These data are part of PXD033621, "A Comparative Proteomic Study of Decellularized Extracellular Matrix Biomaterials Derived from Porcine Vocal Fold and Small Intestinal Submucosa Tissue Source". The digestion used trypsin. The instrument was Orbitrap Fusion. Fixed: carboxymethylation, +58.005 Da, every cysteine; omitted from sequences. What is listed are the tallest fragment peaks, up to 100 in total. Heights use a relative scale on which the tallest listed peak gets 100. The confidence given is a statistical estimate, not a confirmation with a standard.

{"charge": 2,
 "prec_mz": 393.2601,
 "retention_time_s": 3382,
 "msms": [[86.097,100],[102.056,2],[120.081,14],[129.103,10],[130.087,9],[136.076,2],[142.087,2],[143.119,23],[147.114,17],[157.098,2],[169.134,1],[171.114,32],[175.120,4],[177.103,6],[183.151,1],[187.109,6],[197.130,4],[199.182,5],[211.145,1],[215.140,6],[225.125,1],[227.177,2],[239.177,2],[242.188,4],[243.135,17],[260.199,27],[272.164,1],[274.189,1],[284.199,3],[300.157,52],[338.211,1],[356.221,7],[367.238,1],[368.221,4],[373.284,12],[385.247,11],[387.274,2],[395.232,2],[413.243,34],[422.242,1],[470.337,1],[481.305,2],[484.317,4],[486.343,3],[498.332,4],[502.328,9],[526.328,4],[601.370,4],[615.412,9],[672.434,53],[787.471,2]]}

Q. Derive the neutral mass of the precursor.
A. First m/z − 1.00728, then × 2: 784.506 Da.

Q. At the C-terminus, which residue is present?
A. K (lysine).

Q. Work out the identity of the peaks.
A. 147.114 y1, 260.199 y2, 373.284 y3, 502.328 y4, 615.412 y5, 672.434 y6, 171.114 b2, 284.199 b3, 413.243 b4, 526.328 b5, 129.103 y1-H2O, 130.087 y1-NH3, 242.188 y2-H2O, 484.317 y4-H2O, 395.232 b4-H2O, 143.119 a2, 385.247 a4, 498.332 a5, 199.182 int(II-CO), 215.140 int(LE-CO), 225.125 int(LE-H2O), 227.177 int(II), 243.135 int(LE), 300.157 int(GLE), 338.211 int(LEI-H2O), 356.221 int(LEI), 86.097 L/I immonium, 102.056 E immonium

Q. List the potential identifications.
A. IGLEIIK
Assignment confidence: 99%

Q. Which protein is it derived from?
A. 60 kDa heat shock protein, mitochondrial (F1SMZ7), residues 463 to 469 (shared; other genes: 3).

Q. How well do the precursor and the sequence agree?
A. Calc. m/z 393.2602, error -0.2 ppm.

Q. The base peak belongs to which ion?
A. The peak at m/z 86.097 is the ion L/I immonium, which here means the immonium ion of leucine or isoleucine.